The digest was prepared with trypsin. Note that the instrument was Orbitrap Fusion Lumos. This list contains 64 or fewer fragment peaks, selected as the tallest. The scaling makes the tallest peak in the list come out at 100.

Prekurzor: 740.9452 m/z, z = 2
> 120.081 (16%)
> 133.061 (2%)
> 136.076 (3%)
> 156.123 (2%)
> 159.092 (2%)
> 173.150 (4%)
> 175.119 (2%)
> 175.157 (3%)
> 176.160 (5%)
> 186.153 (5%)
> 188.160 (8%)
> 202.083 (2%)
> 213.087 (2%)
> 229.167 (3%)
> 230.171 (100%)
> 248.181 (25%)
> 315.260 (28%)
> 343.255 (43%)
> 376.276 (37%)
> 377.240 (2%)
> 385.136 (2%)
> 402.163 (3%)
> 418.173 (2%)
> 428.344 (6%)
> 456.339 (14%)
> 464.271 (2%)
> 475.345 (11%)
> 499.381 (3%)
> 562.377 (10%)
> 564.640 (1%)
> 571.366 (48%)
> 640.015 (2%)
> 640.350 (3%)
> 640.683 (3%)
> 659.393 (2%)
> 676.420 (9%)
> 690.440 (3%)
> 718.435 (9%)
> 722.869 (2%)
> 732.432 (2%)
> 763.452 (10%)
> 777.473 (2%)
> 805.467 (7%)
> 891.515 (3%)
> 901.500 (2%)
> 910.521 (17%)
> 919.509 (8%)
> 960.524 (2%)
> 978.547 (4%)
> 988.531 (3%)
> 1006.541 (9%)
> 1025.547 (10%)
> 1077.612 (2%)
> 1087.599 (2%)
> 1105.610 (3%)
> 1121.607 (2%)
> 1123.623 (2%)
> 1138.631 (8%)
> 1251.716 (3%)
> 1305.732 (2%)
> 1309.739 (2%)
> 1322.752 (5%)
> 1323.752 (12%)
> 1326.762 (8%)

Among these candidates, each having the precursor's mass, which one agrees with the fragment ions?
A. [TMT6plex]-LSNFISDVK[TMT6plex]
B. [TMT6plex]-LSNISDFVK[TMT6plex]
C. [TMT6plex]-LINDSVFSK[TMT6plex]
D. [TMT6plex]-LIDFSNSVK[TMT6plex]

Answer: D
How many b and y ions match? 7 for A, 6 for B, 6 for C and 16 for D.

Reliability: 99%
Peak annotations: 376.276 y1, 475.345 y2, 562.377 y3, 676.420 y4, 763.452 y5, 910.521 y6, 1025.547 y7, 1138.631 y8, 343.255 b1, 456.339 b2, 571.366 b3, 718.435 b4, 805.467 b5, 919.509 b6, 1006.541 b7, 1105.610 b8, 659.393 y4-NH3, 1121.607 y8-NH3, 901.500 b6-H2O, 988.531 b7-H2O, 1087.599 b8-H2O, 315.260 a1, 428.344 a2, 690.440 a4, 777.473 a5, 891.515 a6, 978.547 a7, 1077.612 a8, 732.432 prec-NH3(2+), 202.083 int. SN, 120.081 F immonium, 230.171 intact tag